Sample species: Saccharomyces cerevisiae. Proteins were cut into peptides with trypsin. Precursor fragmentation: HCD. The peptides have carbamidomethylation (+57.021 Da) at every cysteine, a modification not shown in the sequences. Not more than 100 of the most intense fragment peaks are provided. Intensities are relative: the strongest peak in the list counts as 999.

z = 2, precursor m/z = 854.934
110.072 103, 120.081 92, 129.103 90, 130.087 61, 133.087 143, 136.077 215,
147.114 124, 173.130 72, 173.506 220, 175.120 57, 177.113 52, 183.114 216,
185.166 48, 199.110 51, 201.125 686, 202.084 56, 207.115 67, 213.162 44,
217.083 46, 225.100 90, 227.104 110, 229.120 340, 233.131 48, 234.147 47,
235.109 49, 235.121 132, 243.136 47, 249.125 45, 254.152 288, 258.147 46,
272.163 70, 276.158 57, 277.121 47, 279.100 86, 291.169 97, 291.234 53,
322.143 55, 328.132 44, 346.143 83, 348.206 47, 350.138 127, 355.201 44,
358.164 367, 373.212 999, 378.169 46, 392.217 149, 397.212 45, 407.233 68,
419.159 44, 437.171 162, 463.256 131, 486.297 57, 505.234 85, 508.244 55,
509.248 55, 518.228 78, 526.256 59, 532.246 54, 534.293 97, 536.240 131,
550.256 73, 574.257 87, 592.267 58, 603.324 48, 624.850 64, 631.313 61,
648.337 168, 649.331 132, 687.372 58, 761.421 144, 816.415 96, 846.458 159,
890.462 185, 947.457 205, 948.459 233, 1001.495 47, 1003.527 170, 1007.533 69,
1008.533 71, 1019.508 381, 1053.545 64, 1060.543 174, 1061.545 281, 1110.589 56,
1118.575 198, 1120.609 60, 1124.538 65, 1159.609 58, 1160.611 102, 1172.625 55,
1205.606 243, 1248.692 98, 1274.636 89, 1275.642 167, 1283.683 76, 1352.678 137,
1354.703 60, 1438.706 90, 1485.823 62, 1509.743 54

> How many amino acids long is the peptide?
15 residues long.

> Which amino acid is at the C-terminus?
The residue is lysine (K).

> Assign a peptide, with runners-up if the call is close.
ISAYDVIMENSIPEK (high)

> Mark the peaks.
- y1, 147.114
- y2, 276.158
- y3, 373.212
- y4, 486.297
- y6, 687.372
- y7, 816.415
- y8, 947.457
- y9, 1060.543
- y10, 1159.609
- y11, 1274.636
- b2, 201.125
- b3, 272.163
- b5, 550.256
- b6, 649.331
- y1-H2O, 129.103
- y1-NH3, 130.087
- y2-H2O, 258.147
- y3-H2O, 355.201
- b2-H2O, 183.114
- b3-H2O, 254.152
- b5-H2O, 532.246
- b6-H2O, 631.313
- a2, 173.130
- internal SAY, 322.143
- internal AYD, 350.138
- internal YDV, 378.169
- internal SAYD, 437.171
- imm Y, 136.077
- y8+i, 948.459

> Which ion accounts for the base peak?
The m/z 373.212 peak is y3, meaning the last 3 residues (PEK), charge 1+.